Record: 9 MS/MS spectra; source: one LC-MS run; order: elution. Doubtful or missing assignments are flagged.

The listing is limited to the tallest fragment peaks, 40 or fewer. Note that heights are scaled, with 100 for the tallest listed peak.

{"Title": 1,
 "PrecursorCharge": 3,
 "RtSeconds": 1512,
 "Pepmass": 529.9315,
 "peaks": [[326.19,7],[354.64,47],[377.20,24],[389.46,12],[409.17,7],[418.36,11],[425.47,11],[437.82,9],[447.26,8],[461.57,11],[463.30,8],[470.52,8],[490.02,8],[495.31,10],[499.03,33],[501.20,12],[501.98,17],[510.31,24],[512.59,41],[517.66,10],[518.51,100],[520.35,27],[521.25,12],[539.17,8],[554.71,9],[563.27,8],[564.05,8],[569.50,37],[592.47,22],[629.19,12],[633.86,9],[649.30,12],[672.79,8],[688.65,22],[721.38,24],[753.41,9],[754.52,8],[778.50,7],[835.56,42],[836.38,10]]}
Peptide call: not identified

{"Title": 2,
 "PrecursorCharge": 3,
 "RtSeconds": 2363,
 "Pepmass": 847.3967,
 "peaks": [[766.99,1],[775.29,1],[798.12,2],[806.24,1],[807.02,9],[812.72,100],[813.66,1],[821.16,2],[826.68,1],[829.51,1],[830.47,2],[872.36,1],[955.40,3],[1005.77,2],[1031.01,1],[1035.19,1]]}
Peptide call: no peptide assigned

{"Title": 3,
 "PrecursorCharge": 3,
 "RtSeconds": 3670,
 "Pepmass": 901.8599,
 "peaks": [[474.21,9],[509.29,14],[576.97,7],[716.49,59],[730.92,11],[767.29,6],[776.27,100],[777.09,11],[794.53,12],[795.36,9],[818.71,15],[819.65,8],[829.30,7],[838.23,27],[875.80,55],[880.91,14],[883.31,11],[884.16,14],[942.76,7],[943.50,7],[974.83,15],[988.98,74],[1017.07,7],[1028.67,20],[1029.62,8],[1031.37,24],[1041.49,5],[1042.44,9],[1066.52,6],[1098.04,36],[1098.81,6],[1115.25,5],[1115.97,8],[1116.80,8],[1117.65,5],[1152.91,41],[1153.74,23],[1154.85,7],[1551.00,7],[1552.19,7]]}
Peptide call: SKRPIPISTTAPPIQSPLPVIPHQK as its M+1 isotope
Reliability: tentative
Also possible: SKRPIPISTTAPPIQ(deam)SPLPVIPHQK (doubtful); SKR(cit)PIPISTTAPPIQSPLPVIPHQK (doubtful)
Fragment assignments (first sequence): y4 509.29 | b11²⁺ 576.97 | b14²⁺ 730.92 | y14-H2O²⁺ 767.29 | y14²⁺ 776.27 | b15²⁺ 794.53 | y7 818.71 | y7 M+1 819.65 | b16-H2O²⁺ 829.30 | b16²⁺ 838.23 | b18²⁺ 943.50 | y9 1028.67 | y9 M+1 1029.62 | b20²⁺ 1041.49 | b21²⁺ 1098.04 | y10 1115.97 | y10 M+1 1116.80 | b11 1152.91 | b11 M+1 1153.74 | y14 1551.00 | y14 M+1 1552.19

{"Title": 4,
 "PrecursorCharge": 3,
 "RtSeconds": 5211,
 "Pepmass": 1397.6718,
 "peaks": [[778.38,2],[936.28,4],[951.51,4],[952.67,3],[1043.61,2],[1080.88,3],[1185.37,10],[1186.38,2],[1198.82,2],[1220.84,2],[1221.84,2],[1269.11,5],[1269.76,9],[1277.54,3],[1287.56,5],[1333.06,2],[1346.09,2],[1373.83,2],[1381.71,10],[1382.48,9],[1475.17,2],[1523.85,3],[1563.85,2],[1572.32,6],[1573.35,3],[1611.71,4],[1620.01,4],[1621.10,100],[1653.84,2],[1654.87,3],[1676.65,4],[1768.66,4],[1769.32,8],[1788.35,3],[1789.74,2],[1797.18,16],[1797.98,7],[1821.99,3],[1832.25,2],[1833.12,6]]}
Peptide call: GVSSPVAGPAQPPPWPQPAPWSQ(deam)PAFYDSSEQIASRDER
Reliability: doubtful
Also possible: GVSSPVAGPAQPPPWPQ(deam)PAPWSQPAFYDSSEQIASRDER (doubtful); GVSSPVAGPAQPPPWPQPAPWSQPAFYDSSEQIASRDER as its M+1 isotope (doubtful)
Fragment assignments (first sequence): b11 951.51 | b11 M+1 952.67 | y20²⁺ 1185.37 | y22²⁺ 1269.76 | y11 1277.54 | y24²⁺ 1381.71 | y25²⁺ 1475.17 | y26²⁺ 1523.85 | y27²⁺ 1572.32 | y28²⁺ 1621.10 | b17 1653.84 | y31²⁺ 1769.32 | y32-H2O²⁺ 1788.35 | y32²⁺ 1797.18 | b19 1821.99 | y33²⁺ 1833.12

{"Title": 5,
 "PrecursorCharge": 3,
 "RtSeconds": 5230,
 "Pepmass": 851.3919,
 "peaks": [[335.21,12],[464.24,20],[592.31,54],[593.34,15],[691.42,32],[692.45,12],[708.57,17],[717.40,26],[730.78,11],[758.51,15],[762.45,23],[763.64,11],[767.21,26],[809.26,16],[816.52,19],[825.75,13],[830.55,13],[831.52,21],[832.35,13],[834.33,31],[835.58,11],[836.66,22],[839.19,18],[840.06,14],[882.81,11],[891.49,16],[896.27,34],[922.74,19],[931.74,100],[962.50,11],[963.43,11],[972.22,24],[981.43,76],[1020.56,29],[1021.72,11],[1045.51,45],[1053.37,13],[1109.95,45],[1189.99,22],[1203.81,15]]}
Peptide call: (cam)-KM(ox)DADLSQLQTEVEEAVQEC(cam)R
Reliability: tentative
Also possible: K(cam)M(ox)DADLSQLQTEVEEAVQEC(cam)R (doubtful); KM(ox)DAD(cam)LSQLQTEVEEAVQEC(cam)R (doubtful); KM(ox)D(cam)ADLSQLQTEVEEAVQEC(cam)R (doubtful)
The peaks do not settle the modification site.
Fragment assignments (first sequence): y2 335.21 | y3 464.24 | y4 592.31 | y4 M+1 593.34 | y5 691.42 | y5 M+1 692.45 | b12-H2O²⁺ 708.57 | b12²⁺ 717.40 | y6 762.45 | y6 M+1 763.64 | b13²⁺ 767.21 | b7-H2O 816.52 | b14²⁺ 831.52 | b7 834.33 | y7 891.49 | b15²⁺ 896.27 | b16-H2O²⁺ 922.74 | b16²⁺ 931.74 | b8 962.50 | b17-H2O²⁺ 972.22 | b17²⁺ 981.43 | y8 1020.56 | y8 M+1 1021.72 | y18²⁺ 1053.37 | b19²⁺ 1109.95 | b20²⁺ 1189.99

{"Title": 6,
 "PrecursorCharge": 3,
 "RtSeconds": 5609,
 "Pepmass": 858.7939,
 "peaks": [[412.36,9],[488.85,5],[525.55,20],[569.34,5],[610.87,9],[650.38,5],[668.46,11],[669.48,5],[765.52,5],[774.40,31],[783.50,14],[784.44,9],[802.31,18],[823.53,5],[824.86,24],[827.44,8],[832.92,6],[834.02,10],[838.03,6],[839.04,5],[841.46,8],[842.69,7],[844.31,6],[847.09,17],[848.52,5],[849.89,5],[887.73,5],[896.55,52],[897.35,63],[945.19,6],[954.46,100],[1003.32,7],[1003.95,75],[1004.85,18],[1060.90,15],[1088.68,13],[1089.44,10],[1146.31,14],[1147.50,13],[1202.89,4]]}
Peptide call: GLLDGLVN(deam)GSTPMVGIPEPPRLQGR
Reliability: doubtful
Also possible: n/a
Fragment assignments: y7²⁺ 412.36 | y9²⁺ 525.55 | b6 569.34 | b7-H2O 650.38 | b7 668.46 | b7 M+1 669.48 | y14²⁺ 774.40 | b8 783.50 | b8 M+1 784.44 | y23³⁺ 802.31 | y7 823.53 | y15²⁺ 824.86 | y17²⁺ 896.55 | y18-H2O²⁺ 945.19 | y18²⁺ 954.46 | y19²⁺ 1003.95 | y21²⁺ 1088.68 | y22²⁺ 1146.31 | y23²⁺ 1202.89

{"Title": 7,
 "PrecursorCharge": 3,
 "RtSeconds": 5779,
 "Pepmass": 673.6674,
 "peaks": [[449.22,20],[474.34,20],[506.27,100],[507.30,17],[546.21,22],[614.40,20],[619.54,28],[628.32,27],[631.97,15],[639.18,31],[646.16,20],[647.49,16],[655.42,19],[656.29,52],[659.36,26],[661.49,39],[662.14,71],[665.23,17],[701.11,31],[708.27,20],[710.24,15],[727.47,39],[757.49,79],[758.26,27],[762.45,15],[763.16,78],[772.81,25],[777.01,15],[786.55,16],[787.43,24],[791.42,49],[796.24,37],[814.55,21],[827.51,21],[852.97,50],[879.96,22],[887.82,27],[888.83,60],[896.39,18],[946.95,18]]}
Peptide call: no peptide assigned

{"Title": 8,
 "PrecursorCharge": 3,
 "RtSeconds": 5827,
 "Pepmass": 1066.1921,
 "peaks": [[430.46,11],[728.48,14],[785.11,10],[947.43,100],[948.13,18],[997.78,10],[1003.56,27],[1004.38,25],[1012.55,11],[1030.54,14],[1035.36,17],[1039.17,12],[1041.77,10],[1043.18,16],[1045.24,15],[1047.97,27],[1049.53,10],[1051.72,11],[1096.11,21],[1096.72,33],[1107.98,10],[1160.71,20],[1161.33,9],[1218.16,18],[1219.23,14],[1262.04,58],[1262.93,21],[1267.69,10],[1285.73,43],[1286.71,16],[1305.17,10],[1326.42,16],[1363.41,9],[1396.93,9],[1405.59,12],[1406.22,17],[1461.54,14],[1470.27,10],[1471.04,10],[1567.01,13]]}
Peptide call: EQEGTESDEGQLPQVLEELKDLQVAPGTR as its M+1 isotope
Reliability: leaning
Also possible: EQEGTESDEGQLPQ(deam)VLEELKDLQVAPGTR (doubtful)
Fragment assignments (first sequence): y4 430.46 | y7 728.48 | y14²⁺ 785.11 | y17²⁺ 947.43 | y18²⁺ 1003.56 | y20²⁺ 1096.11 | y21²⁺ 1160.71 | y22²⁺ 1218.16 | y23²⁺ 1262.04 | y24²⁺ 1326.42 | y26²⁺ 1405.59

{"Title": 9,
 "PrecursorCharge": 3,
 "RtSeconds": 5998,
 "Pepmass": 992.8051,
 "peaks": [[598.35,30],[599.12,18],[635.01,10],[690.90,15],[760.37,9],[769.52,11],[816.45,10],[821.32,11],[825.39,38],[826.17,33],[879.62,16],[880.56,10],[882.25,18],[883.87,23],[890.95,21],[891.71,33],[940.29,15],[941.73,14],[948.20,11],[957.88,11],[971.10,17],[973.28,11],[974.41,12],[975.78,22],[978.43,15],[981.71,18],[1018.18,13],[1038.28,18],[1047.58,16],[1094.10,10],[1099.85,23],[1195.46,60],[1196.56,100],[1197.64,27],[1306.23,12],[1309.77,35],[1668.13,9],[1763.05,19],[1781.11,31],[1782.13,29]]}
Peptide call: VTATYNQSPASFLSSILPSQPDYC(cam)N(deam)SK
Reliability: doubtful
Also possible: VTATYNQSPASFLSSILPSQ(deam)PDYC(cam)NSK (doubtful)
The peaks do not settle the modification site.
Fragment assignments (first sequence): b13²⁺ 690.90 | b16-H2O²⁺ 825.39 | b17-H2O²⁺ 882.25 | b17²⁺ 890.95 | b19-H2O²⁺ 974.41 | b20-H2O²⁺ 1038.28 | y10 1196.56 | y10 M+1 1197.64 | y11 1309.77 | b16 1668.13 | b17-H2O 1763.05 | b17 1781.11 | b17 M+1 1782.13

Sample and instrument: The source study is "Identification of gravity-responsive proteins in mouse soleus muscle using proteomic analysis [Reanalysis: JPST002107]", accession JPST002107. Sample origin: Mus musculus. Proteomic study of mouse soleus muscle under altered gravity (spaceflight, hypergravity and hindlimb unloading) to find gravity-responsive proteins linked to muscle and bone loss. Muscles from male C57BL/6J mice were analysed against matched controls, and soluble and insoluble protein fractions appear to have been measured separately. Cleavage enzyme: trypsin. The mass spectrometer used was LTQ Orbitrap Elite, with CID as the fragmentation method. MS2 resolution: low (0.5 m/z tolerance).